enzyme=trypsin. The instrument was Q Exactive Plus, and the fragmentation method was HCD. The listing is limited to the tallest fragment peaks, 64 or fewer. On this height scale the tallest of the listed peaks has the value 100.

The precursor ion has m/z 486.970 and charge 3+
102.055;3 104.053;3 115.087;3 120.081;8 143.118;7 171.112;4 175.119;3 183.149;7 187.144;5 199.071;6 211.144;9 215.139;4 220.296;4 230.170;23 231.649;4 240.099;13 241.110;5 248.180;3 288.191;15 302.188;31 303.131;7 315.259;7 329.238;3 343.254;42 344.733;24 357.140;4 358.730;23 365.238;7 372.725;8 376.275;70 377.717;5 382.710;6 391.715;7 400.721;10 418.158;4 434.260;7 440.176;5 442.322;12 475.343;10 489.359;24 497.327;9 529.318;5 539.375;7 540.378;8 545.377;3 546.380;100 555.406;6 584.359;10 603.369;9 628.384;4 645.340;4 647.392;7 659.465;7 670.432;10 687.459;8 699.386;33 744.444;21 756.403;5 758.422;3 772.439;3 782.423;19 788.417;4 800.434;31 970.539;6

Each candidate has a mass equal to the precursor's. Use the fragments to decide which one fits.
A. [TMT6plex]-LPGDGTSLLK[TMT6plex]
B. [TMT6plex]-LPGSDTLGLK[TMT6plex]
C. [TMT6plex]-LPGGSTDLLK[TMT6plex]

Choice B ([TMT6plex]-LPGSDTLGLK[TMT6plex]). Matching b and y ions: 5 for A, 10 for B and 5 for C.

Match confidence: confident
Peak assignments: 376.28 = y1, 489.36 = y2, 546.38 = y3, 659.47 = y4, 343.25 = b1, 497.33 = b3, 584.36 = b4, 699.39 = b5, 800.43 = b6, 970.54 = b8, 782.42 = b6-H2O, 315.26 = a1, 772.44 = a6, 143.12 = internal LG-CO, 171.11 = internal LG, 187.14 = internal TL-CO, 215.14 = internal TL, 357.14 = internal PGSD, 230.17 = intact tag